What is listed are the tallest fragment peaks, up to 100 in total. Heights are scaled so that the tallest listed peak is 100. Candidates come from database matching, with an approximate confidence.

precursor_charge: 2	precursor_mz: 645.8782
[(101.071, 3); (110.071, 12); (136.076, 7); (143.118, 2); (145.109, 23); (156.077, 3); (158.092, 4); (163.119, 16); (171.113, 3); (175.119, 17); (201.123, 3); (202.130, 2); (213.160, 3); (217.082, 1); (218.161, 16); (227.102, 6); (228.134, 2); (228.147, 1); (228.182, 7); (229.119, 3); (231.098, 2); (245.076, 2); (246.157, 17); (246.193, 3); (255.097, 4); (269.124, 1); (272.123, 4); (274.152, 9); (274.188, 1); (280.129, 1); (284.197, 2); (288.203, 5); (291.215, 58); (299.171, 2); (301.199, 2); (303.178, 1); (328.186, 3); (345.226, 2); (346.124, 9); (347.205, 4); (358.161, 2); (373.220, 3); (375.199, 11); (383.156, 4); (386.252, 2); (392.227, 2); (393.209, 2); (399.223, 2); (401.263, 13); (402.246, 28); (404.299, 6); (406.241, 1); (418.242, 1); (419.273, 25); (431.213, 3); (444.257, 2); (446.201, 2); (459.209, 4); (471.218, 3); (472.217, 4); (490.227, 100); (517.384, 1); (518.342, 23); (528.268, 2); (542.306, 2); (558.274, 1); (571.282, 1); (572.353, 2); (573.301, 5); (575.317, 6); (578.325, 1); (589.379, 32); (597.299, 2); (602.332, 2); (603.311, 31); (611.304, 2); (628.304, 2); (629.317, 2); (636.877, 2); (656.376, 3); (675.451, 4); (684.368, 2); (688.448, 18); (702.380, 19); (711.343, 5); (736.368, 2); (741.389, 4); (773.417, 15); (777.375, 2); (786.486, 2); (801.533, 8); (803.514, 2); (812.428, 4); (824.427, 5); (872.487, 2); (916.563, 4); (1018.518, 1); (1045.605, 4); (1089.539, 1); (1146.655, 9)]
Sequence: [iTRAQ4plex]-TEDIVAVQK[iTRAQ4plex]
Estimated confidence: near certain
Theoretical neutral mass: 1289.7435 Da; Matched intensity: 69%; Backbone bonds with an ion: 8 of 8; From protein: Neprilysin (Mme, Q61391); Protein's organism: Mus musculus; Neutral mass: 1289.742 Da; Stretches of unproven order: none
Peak labels: b3 at 490.227; y1 at 291.215; y4 at 589.379; b4 at 603.311; y2-NH3 at 402.246; y2 at 419.273; cleaved tag at 145.109; y3 at 518.342; b5 at 702.380; y5 at 688.448; b1 at 246.157; a1 at 218.161; b6 at 773.417; y2-H2O at 401.263; b2 at 375.199; y6 at 801.533; a4 at 575.317; a2 at 347.205; y7 at 916.563; b3-H2O at 472.217; y8 at 1045.605; internal DIV at 328.186; internal VA at 171.113; internal DI at 229.119; internal DI-CO at 201.123; internal IV at 213.160; immonium Q at 101.071; internal IVA at 284.197; y4-NH3 at 572.353; internal EDI at 358.161; b7 at 872.487; internal AVQ at 299.171; internal ED at 245.076; internal VQ at 228.134; internal DIVA at 399.223; b5-H2O at 684.368; internal VA-CO at 143.118; precursor-H2O 2+ at 636.877; y1-NH3 at 274.188; internal ED-CO at 217.082

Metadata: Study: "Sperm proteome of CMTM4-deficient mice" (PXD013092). Sample species: Mus musculus. The sample: material: sperm; itraq mix: Cmtm4 knockout and wild type. Protein digestion was performed with trypsin. Acquisition was done on Q Exactive.